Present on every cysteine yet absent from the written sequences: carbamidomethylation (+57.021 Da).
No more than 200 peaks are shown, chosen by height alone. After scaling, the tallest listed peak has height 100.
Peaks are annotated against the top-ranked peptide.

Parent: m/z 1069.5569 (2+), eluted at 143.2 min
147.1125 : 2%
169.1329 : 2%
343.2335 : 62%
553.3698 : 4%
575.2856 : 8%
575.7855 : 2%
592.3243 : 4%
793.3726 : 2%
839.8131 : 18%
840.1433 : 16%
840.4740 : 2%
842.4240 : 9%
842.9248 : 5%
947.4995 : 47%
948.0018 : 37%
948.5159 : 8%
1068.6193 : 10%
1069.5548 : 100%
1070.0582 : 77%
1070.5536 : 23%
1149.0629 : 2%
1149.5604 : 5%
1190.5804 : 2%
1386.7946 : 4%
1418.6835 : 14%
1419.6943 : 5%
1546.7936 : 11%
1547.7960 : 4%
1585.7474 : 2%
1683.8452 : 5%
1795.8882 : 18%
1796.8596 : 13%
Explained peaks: y1 +K = 147.1125, y3 +PV = 343.2335, y5 +PI = 553.3698, y10 = 1190.5804, y12 +DL = 1418.6835, y13 +K = 1546.7936, y14 +H = 1683.8452, y14(2+) = 842.4240, y16(2+) +PL = 947.4995, b5 = 592.3243, b8 +KDL = 948.5159, b13 = 1585.7474, b13(2+) = 793.3726, b15 +PI = 1795.8882, precursor(2+) = 1069.5548, y14(2+) 13C = 842.9248, y16(2+) 13C = 948.0018, precursor(2+) 13C = 1070.0582, precursor(2+) 13C2 = 1070.5536, y12 13C = 1419.6943, y13 13C = 1547.7960
Peptide candidates:
- LMPLHKDLFCESNPIPVK [probable]
Mods: only the fixed ones; Share of listed intensity explained: 84%; Bond coverage: 8 of 17; Protein: 4-hydroxy-tetrahydrodipicolinate synthase (dapA, Q88NH2); Protein positions: 239-256; Taxon: Pseudomonas putida; Measured neutral mass: 2137.099 Da; Order taken from the database: L1-M2, P3-L4, D7-L8, F9-N13, P14-I15, P16-V17

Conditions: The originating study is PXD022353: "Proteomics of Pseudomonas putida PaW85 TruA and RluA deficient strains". The sample analysed here came from Pseudomonas putida KT2440. Recorded for this sample: strain: PaW85 (KT2440 isogenic); material: whole cells; genotype: truA deletion; medium: M9 glucose + casamino acids; time: mid-log phase. The digest was prepared with trypsin. Measurements were performed with LTQ Orbitrap XL as the instrument.